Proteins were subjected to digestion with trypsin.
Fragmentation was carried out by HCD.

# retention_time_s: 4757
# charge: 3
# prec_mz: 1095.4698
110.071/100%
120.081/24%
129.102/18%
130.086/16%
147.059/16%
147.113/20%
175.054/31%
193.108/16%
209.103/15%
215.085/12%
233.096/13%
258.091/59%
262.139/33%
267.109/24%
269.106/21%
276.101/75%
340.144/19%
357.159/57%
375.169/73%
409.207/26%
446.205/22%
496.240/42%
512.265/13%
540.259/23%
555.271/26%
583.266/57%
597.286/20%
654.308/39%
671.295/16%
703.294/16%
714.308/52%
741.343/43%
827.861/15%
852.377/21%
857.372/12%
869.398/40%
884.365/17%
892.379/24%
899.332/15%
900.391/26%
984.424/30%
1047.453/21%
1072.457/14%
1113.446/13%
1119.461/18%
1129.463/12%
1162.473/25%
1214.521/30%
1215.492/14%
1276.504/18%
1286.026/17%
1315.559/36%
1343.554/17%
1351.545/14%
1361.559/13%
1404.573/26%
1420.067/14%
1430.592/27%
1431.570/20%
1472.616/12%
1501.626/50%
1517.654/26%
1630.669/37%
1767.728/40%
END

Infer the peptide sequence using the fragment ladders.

A precursor at m/z 1095.4698 with charge 3+ means a neutral mass of 3283.388 Da.

y series from the C-terminal end, starting value H2O + H+ (19.018):
y1 147.113: +128.095 = K
y2 262.139: +115.026 = D
y3 409.207: +147.068 = F
y4 496.240: +87.033 = S
y5 597.286: +101.046 = T
y6 654.308: +57.022 = G
y7 741.343: +87.035 = S
y8 869.398: +128.055 = Q
y9 984.424: +115.026 = D
y11 1214.521: +230.097 = a gap (could be E + T, or M + V, in either order)
y12 1315.559: +101.038 = T
y13 1430.592: +115.033 = D
y14 1501.626: +71.034 = A
y15 1630.669: +129.043 = E
y16 1767.728: +137.059 = H
Delta mass, final y ion to intact peptide (MH+): 1516.67 = a stretch of undetermined residues

For the b series, read from the N-terminus and start from a proton (1.007):
b 175.054: +174.047 = tentatively S + S
b 276.101: +101.047 = T
b 375.169: +99.068 = V
b 446.205: +71.036 = A
b 583.266: +137.061 = H
b 714.308: +131.042 = M
b 900.391: +186.083 = W
b 1047.453: +147.062 = F
b 1162.473: +115.020 = D
b 1276.504: +114.031 = N
b 1404.573: +128.069 = Q
b 1517.654: +113.081 = L/I

Putting the steps together: [174.047]TVAHMWFDNQLHEADT[230.097]DQSGTSFDK. This is not a full sequence. Each L may be isoleucine.

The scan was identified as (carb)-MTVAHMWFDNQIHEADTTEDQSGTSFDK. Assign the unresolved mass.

174.047 = (carb)-M (calculated 174.046)
230.097 = TE (calculated 230.090)
Total: 3283.382 Da calculated, 3283.388 Da from the precursor.

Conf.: firm
Peak annotations: 147.113 (y1), 262.139 (y2), 409.207 (y3), 496.240 (y4), 597.286 (y5), 654.308 (y6), 741.343 (y7), 869.398 (y8), 984.424 (y9), 1214.521 (y11), 1315.559 (y12), 1430.592 (y13), 1501.626 (y14), 1630.669 (y15), 1767.728 (y16), 884.365 (y16++), 1119.461 (y20++), 175.054 (b1), 276.101 (b2), 375.169 (b3), 446.205 (b4), 583.266 (b5), 714.308 (b6), 900.391 (b7), 1047.453 (b8), 1162.473 (b9), 1276.504 (b10), 1404.573 (b11), 1517.654 (b12), 827.861 (b13++), 892.379 (b14++), 129.102 (y1-H2O), 130.086 (y1-NH3), 852.377 (y8-NH3), 258.091 (b2-H2O), 357.159 (b3-H2O), 147.059 (a1), 555.271 (a5), 209.103 (int. AH), 267.109 (int. HE), 269.106 (int. HM), 340.144 (int. AHM), 110.071 (immonium H), 120.081 (immonium F)